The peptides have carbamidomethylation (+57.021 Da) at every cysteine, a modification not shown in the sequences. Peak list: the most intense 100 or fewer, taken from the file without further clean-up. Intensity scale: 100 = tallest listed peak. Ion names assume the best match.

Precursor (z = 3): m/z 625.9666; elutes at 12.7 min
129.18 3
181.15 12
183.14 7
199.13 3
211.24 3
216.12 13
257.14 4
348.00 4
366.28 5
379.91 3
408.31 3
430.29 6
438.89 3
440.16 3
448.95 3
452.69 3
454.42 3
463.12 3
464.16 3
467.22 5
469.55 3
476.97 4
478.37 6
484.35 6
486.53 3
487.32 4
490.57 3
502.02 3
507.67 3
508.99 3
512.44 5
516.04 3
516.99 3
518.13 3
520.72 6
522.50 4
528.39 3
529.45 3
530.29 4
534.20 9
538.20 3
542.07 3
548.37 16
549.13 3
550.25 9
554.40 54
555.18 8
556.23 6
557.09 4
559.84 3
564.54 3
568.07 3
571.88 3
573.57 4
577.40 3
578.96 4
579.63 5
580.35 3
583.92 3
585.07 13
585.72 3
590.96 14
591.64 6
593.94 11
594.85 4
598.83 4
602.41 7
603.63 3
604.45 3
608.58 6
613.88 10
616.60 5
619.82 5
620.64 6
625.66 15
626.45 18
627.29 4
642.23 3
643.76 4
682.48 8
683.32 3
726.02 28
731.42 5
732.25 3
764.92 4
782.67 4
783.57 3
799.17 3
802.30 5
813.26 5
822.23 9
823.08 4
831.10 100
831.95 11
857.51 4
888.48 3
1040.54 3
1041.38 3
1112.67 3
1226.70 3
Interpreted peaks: 731.42 y6 | 802.30 y7 +A | 1040.54 y9 +HT | 1226.70 y11 +DA | 613.88 y11^2+ | 682.48 y12^2+ +H | 726.02 y13^2+ +S | 831.10 y15^2+ +PL | 554.40 y15^3+ | 216.12 b2 +SQ | 822.23 y15-H2O^2+ or y15-NH3^2+ | 732.25 y6 isotope
Peptide: SQPLSHDAHTAHQFGSR (prob. 0.99)
Modifications: none | Chemical formula: C79H118N28O26 | Precursor error: +0.4 ppm | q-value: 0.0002 | Source protein: Methyltransferase type 11 (Mchl_5219, B7KVP6) | Location: 2-18 | Organism: Methylorubrum extorquens | Neutral mass: 1874.878 Da

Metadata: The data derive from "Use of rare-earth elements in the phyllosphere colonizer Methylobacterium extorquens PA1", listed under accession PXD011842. Sample source (organism): Methylorubrum extorquens PA1. The sample: strain: PA1; material: bacterial cells. The protease here was trypsin. The fragmentation method was HCD, and the measurements were made on Orbitrap Fusion. MS2 resolution: low (0.5 m/z tolerance).